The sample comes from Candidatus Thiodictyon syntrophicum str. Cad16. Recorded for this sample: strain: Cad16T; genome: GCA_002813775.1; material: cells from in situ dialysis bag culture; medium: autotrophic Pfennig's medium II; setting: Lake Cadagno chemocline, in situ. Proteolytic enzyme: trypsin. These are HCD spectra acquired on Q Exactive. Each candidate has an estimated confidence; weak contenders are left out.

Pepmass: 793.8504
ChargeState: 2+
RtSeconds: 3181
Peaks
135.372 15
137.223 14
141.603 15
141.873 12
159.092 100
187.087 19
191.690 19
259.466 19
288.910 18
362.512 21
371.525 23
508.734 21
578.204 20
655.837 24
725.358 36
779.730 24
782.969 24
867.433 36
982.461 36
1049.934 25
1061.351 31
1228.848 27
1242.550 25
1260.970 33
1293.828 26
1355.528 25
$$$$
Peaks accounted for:
mz,ion
725.358,y6
867.433,y8 +AA
982.461,y9 +D
1242.550,y11 +EM
159.092,imm W
Sequence: SAWEMDAAGTYTQR
Estimated confidence: 90%
Monoisotopic mass: 1585.6831 Da | Error: +2.0 ppm | Explained intensity: 34% | Backbone bonds with an ion: 4 of 13 | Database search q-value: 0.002 | Species: Candidatus Thiodictyon | Order taken from the database: S1-W3, E4-M5, G9-R14